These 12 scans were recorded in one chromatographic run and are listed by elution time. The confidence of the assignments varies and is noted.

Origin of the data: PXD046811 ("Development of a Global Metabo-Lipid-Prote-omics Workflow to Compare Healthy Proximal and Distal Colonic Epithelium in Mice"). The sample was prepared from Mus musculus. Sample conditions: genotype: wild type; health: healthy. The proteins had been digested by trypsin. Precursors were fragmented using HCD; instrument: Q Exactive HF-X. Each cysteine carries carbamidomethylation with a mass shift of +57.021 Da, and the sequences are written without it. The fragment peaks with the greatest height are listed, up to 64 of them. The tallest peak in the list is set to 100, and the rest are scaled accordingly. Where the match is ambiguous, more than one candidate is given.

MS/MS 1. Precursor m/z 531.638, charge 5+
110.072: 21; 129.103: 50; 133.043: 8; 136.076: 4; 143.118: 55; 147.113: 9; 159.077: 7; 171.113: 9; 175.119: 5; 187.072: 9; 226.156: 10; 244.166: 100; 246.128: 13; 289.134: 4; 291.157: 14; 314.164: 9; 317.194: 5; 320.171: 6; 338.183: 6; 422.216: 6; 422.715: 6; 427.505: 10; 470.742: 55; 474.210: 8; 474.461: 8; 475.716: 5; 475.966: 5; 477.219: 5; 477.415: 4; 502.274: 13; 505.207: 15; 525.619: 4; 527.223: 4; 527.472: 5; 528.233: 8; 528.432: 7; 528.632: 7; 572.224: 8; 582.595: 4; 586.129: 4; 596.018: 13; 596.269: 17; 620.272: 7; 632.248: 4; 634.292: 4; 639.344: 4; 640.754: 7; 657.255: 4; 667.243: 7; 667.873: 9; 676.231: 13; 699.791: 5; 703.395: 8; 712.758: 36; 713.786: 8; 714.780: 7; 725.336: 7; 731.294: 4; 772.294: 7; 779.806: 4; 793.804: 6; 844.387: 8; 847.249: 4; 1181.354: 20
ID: CLHNTEGPHCGYCKPGFHGQAAR
Confidence: 90%
Labelled peaks: 110.07 imm H | 133.04 a(1) | 136.08 imm Y | 175.12 y(1) | 246.13 a(2) | 314.16 y(9)(3+) | 317.19 y(3) | 320.17 y(6)(2+) | 422.22 y(8)(2+) | 470.74 y(9)(2+) | 502.27 y(5) | 528.23 parent-NH3(5+) | 528.43 parent-NH3(5+)+i | 528.63 parent-NH3(5+)+2i | 582.60 y(15)(3+) | 632.25 b(11)(2+) | 713.79 b(12)(2+) | 793.80 b(13)(2+)

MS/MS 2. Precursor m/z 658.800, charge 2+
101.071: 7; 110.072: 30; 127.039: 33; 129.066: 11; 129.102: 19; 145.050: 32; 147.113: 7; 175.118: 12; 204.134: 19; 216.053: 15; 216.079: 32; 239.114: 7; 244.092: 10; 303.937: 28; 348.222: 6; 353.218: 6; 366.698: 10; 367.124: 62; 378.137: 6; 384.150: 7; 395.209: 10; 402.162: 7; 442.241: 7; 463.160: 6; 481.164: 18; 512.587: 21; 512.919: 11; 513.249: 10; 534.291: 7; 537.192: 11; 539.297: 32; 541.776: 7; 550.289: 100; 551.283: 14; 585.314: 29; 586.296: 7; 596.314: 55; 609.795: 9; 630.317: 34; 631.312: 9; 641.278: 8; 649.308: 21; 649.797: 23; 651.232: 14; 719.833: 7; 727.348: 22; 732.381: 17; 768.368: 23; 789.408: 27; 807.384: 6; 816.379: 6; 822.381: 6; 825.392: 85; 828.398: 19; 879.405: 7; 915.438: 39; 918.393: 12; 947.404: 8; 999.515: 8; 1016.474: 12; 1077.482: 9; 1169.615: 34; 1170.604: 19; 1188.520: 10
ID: GADGTSTMGPP(ox)GPR
Confidence: 90%
Runners-up: GADGTSTMGPPGP(ox)R, 5%
The fragments leave the site open.
Labelled peaks (first sequence): 101.07 a(2) | 129.07 b(2) | 175.12 y(1) | 244.09 b(3) | 384.15 b(5)-H2O | 402.16 b(5) | 442.24 y(4) | 539.30 y(5) | 596.31 y(6) | 649.80 parent-H2O(2+) | 727.35 y(7) | 828.40 y(8) | 915.44 y(9) | 1016.47 y(10) | 1188.52 y(12)

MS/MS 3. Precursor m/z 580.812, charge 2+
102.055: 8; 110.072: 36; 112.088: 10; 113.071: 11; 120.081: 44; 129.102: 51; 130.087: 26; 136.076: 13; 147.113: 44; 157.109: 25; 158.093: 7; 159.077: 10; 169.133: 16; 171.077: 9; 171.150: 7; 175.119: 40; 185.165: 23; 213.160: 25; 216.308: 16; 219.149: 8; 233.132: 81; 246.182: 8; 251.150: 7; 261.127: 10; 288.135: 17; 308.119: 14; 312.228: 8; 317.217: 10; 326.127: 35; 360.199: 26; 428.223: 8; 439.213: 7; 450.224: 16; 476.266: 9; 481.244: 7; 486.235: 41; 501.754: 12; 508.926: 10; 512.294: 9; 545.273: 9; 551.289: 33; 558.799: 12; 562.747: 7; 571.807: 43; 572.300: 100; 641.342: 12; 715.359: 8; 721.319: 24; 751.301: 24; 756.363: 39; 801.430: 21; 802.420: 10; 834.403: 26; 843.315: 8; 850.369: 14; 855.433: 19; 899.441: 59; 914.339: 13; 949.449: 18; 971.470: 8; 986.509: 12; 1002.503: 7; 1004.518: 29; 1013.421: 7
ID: RPTGLFEGQR
Confidence: 90%
Labelled peaks: 102.06 imm E | 112.09 imm R-NH3 | 120.08 imm F | 157.11 y(1)-H2O | 158.09 y(1)-NH3 | 175.12 y(1) | 360.20 y(3) | 571.81 parent-H2O(2+) | 572.30 parent-NH3(2+) | 801.43 b(7) | 986.51 b(9) | 1004.52 y(9)

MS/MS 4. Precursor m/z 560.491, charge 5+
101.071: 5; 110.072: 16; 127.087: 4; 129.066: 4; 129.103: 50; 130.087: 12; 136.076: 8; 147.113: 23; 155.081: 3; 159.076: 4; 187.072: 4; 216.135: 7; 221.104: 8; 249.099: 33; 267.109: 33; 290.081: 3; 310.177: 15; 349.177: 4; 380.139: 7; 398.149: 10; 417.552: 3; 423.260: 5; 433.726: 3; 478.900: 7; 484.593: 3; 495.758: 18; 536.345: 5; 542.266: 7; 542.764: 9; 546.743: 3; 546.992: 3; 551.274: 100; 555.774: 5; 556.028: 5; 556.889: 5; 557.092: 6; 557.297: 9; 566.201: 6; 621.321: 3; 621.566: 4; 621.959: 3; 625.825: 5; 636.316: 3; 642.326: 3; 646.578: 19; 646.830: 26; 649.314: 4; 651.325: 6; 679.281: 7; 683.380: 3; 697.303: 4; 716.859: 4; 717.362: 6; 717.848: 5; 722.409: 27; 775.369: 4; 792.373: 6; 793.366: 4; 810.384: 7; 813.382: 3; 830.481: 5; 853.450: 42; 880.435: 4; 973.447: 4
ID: SKTSNRPLMVIHHLDECPHSQALK
Confidence: 60%
Labelled peaks: 101.07 imm Q | 110.07 imm H | 129.10 y(1)-H2O | 130.09 y(1)-NH3 | 147.11 y(1) | 216.14 b(2) | 478.90 y(12)(3+) | 556.89 parent-H2O(5+) | 557.09 parent-NH3(5+) | 557.30 parent-NH3(5+)+i | 649.31 y(11)(2+) | 683.38 y(6) | 717.85 y(12)(2+)

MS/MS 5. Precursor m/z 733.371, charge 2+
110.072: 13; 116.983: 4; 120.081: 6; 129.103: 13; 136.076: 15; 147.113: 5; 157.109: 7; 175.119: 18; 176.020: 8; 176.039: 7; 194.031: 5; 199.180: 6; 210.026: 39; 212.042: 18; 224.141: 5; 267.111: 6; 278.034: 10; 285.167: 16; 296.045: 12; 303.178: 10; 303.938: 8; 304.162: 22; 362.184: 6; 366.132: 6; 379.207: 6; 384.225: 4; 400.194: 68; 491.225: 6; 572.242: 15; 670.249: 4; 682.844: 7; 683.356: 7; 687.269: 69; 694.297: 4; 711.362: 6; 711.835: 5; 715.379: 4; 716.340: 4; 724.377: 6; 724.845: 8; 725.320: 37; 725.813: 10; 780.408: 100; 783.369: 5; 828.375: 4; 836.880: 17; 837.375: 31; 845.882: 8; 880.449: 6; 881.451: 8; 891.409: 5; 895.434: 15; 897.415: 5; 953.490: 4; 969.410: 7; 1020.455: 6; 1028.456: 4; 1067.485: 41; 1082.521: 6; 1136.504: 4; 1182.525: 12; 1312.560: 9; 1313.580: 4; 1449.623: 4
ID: TPGKEAVAMESFAK
Confidence: 90%
Labelled peaks: 120.08 imm F | 129.10 y(1)-H2O | 147.11 y(1) | 384.23 b(4) | 682.84 y(13)(2+) | 724.38 parent-H2O(2+) | 783.37 y(7) | 953.49 y(9) | 1082.52 y(10)

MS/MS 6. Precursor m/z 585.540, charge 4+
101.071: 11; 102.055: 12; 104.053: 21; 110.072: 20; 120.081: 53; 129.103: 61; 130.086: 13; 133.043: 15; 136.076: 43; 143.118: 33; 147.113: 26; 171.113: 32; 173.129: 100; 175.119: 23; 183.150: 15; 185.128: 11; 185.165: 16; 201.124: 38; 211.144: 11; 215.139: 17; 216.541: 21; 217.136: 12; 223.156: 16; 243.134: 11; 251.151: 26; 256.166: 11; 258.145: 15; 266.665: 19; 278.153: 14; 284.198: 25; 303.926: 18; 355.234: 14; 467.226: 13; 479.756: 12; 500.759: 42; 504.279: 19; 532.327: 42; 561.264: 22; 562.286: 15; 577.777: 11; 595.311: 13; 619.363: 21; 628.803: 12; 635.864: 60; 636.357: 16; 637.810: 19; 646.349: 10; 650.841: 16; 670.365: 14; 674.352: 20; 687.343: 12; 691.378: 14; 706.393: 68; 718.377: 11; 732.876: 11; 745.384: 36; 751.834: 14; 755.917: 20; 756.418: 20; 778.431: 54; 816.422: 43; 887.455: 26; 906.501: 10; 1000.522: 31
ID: HITDYKTPESTCSLSSPFLR
Confidence: 90%
Labelled peaks: 102.06 imm E | 110.07 imm H | 120.08 imm F | 133.04 imm C(cam) | 136.08 imm Y | 175.12 y(1) | 223.16 a(2) | 251.15 b(2) | 266.67 y(4)(2+) | 467.23 b(4) | 532.33 y(4) | 577.78 b(10)-H2O(2+) | 619.36 y(5) | 628.80 b(11)-NH3(2+) | 706.39 y(6) | 751.83 b(13)-H2O(2+) | 906.50 y(8)
Another precursor seems to contribute: AVLAAAIVDGDR [z=2] - 171.11 b(2) | 284.20 b(3) | 355.23 b(4) | 561.26 y(5) | 674.35 y(6) | 745.38 y(7) | 816.42 y(8) | 887.46 y(9)

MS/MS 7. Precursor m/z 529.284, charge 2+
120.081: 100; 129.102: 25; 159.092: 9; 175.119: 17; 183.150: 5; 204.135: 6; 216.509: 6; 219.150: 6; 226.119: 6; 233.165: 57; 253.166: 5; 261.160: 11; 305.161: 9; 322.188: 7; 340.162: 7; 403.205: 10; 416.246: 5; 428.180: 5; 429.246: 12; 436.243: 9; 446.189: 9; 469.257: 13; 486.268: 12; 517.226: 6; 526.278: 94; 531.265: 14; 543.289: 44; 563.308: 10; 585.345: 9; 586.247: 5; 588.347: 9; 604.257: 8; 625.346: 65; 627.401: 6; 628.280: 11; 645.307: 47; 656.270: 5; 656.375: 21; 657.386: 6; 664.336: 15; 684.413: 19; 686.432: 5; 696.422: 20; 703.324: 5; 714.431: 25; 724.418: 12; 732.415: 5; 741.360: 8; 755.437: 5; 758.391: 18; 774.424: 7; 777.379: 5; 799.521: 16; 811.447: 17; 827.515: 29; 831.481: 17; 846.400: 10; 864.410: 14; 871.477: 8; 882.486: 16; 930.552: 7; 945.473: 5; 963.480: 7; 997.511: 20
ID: WPWQVSVR
Confidence: 90%
Labelled peaks: 159.09 imm W | 175.12 y(1) | 436.24 y(7)(2+) | 588.35 y(5) | 774.42 y(6) | 871.48 y(7)
Another precursor seems to contribute: FISDKDASVVGFFR [z=3] - 261.16 b(2) | 322.19 y(2) | 469.26 y(3) | 526.28 y(4) | 625.35 y(5) | 724.42 y(6) | 777.38 b(7) | 811.45 y(7) | 864.41 b(8) | 882.49 y(8) | 963.48 b(9) | 997.51 y(9)

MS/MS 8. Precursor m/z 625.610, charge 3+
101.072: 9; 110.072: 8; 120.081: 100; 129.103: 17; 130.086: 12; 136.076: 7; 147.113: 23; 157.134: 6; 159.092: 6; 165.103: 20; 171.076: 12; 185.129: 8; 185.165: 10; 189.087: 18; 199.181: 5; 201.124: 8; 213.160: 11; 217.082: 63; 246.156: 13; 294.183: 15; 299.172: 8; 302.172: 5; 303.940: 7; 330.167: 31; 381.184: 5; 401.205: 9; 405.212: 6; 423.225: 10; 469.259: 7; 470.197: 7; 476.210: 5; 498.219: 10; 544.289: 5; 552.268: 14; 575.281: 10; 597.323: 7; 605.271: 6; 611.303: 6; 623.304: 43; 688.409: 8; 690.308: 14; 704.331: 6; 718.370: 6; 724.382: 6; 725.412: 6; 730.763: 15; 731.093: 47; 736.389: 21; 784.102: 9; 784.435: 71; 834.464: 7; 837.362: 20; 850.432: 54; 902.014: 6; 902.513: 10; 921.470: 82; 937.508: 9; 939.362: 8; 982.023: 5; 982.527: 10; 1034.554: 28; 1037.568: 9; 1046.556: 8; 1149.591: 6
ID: GVHSPWCDVFDVDDAR
Confidence: 90%
Labelled peaks: 110.07 imm H | 120.08 imm F | 129.10 a(2) | 159.09 imm W | 246.16 y(2) | 381.18 b(4) | 470.20 b(8)(2+) | 476.21 y(4) | 575.28 y(5) | 690.31 y(6) | 837.36 y(7) | 939.36 b(8)
Another precursor seems to contribute: TDIANLAEEFK [z=2] - 147.11 y(1) | 217.08 b(2) | 294.18 y(2) | 330.17 b(3) | 401.21 b(4) | 423.23 y(3) | 552.27 y(4) | 623.30 y(5) | 736.39 y(6) | 850.43 y(7) | 921.47 y(8) | 1034.55 y(9)

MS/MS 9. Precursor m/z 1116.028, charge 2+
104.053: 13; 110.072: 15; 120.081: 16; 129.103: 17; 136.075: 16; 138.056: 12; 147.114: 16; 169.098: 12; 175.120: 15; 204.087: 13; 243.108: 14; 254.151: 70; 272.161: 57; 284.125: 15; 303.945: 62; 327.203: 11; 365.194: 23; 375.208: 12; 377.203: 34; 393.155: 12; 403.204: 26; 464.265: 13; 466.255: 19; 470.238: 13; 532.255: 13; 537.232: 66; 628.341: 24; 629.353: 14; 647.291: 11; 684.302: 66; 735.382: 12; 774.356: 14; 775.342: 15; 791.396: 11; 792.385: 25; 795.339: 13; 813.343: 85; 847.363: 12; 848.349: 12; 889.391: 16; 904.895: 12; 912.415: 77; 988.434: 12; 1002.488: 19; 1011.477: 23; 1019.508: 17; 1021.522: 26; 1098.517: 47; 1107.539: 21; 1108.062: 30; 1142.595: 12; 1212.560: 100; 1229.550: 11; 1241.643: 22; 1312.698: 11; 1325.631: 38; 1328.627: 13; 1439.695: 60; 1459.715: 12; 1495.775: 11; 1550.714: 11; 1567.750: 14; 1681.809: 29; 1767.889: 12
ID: ASIMFNQNINSVVEFCTEK
Confidence: 99%
Labelled peaks: 104.05 imm M | 120.08 imm F | 129.10 y(1)-H2O | 147.11 y(1) | 243.11 int(NQ) | 254.15 b(3)-H2O | 272.16 b(3) | 375.21 a(4) | 377.20 y(3) | 403.20 b(4) | 470.24 int(NQNI) | 532.26 b(5)-H2O | 537.23 y(4) | 647.29 b(6)-NH3 | 684.30 y(5) | 774.36 b(7)-H2O | 775.34 b(7)-NH3 | 792.39 b(7) | 795.34 y(6)-H2O | 813.34 y(6) | 889.39 b(8)-NH3 | 912.42 y(7) | 1002.49 b(9)-NH3 | 1011.48 y(8) | 1019.51 b(9) | 1098.52 y(9) | 1212.56 y(10) | 1325.63 y(11) | 1439.70 y(12) | 1550.71 y(13)-NH3 | 1567.75 y(13) | 1681.81 y(14)

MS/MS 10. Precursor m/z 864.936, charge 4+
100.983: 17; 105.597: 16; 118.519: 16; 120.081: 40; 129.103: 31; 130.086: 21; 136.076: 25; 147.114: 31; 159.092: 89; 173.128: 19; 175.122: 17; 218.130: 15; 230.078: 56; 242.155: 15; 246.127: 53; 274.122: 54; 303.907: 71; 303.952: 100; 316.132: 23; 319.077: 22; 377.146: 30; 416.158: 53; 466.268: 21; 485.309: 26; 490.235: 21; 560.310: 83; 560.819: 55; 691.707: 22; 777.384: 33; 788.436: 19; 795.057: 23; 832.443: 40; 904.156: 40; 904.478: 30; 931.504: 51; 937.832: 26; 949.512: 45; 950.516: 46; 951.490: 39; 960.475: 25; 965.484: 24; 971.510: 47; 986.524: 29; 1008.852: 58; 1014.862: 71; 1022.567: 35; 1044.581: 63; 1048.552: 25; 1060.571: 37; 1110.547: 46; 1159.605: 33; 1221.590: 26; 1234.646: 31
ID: NDWETTIENFHVVETLADNAIIVYQTHKR
Confidence: 90%
Labelled peaks: 120.08 imm F | 136.08 imm Y | 159.09 imm W | 175.12 y(1) | 230.08 b(2) | 416.16 b(3) | 466.27 y(7)(2+) | 832.44 y(6) | 904.16 y(23)(3+) | 931.50 y(7) | 937.83 y(24)(3+) | 971.51 y(25)(3+) | 1044.58 y(8) | 1234.65 y(21)(2+)

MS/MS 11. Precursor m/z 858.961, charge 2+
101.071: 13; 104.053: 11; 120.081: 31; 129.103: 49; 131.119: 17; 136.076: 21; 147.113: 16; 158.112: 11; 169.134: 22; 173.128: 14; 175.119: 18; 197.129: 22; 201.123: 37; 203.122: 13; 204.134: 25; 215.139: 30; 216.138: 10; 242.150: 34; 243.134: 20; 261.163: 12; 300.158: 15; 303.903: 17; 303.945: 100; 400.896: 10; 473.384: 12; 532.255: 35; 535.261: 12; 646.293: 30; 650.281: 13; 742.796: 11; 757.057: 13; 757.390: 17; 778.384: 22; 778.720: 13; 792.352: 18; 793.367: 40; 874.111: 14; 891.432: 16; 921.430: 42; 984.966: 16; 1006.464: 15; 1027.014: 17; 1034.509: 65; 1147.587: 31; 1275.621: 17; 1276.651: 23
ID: SLIQQLLQFNPMER
Confidence: 99%
Labelled peaks: 101.07 imm Q | 104.05 imm M | 120.08 imm F | 173.13 a(2) | 175.12 y(1) | 201.12 b(2) | 532.26 y(4) | 646.29 y(5) | 793.37 y(6) | 921.43 y(7) | 1034.51 y(8) | 1147.59 y(9)

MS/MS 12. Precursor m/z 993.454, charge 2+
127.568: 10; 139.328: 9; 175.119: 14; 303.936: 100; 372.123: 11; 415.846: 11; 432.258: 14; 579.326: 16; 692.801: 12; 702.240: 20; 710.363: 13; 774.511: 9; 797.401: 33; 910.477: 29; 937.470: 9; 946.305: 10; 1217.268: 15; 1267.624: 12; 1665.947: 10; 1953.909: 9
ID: CDLSNEEDILSMFSAVR
Confidence: 90%
Labelled peaks: 175.12 y(1) | 432.26 y(4) | 579.33 y(5) | 702.24 b(6)-NH3 | 710.36 y(6) | 797.40 y(7) | 910.48 y(8) | 946.31 b(8)-NH3 | 1267.62 y(11)